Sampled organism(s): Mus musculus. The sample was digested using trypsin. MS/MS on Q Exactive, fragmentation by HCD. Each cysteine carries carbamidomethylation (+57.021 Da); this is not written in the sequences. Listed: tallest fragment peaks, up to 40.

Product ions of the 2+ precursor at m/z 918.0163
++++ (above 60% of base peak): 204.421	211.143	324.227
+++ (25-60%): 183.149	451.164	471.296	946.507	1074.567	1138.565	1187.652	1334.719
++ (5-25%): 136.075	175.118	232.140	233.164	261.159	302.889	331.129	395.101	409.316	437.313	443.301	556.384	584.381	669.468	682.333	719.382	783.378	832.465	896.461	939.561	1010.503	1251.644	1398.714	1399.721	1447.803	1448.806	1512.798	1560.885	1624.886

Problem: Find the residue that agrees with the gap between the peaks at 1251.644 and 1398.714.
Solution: The difference is 147.070, which corresponds to phenylalanine (F), residue mass 147.068.

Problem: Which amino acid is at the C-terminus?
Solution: The residue is arginine (R).

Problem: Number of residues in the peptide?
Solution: 16 residues in total.

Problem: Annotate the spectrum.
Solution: {"175.118": "y(1) +R", "232.140": "y(2) +G", "682.333": "y(6)", "783.378": "y(7) +T", "896.461": "y(8) +I", "1010.503": "y(9) +N", "1138.565": "y(10) +Q", "1251.644": "y(11) +L", "1398.714": "y(12) +F", "1624.886": "y(14) +LL", "211.143": "b(2) +IP", "324.227": "b(3) +L", "437.313": "b(4) +L", "584.381": "b(5) +F", "939.561": "b(8) +LQN", "719.382": "y(7)-CH4SO", "832.465": "y(8)-CH4SO", "946.507": "y(9)-CH4SO", "1074.567": "y(10)-CH4SO", "1187.652": "y(11)-CH4SO", "1334.719": "y(12)-CH4SO", "1447.803": "y(13)-CH4SO", "1560.885": "y(14)-CH4SO", "183.149": "a(2)", "409.316": "a(4)", "556.384": "a(5)", "233.164": "internal LF-CO", "261.159": "internal LF", "471.296": "internal PLLF", "1399.721": "y(12) isotope", "1448.806": "y(13)-CH4SO isotope"}

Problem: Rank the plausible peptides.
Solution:
1) IPLLFLQNITGFM(+15.99)VGR (0.99)